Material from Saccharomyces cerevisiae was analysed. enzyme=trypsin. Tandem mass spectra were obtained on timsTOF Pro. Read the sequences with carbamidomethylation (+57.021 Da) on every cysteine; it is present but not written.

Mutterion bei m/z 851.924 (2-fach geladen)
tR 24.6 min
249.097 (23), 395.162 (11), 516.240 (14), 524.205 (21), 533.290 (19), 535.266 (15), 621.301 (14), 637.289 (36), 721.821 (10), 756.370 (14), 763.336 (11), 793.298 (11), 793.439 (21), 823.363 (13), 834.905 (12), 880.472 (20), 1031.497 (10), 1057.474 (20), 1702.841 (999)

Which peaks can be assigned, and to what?
| m/z | ion |
|---|---|
| 533.290 | y5 |
| 793.439 | y7 +FI |
| 880.472 | y8 +S |
| 395.162 | b3 +HQE |
| 524.205 | b4 +E |
| 637.289 | b5 +L |
| 823.363 | b6 +W |
| 1057.474 | b8 +SF |
| 621.301 | b10^2+ +IA |
| 249.097 | b2-17 |
| 1702.841 | prec |

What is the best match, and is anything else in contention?
HQEELWSFIADSLK (confident)

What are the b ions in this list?
b3, b4, b5, b6, b8 and b10.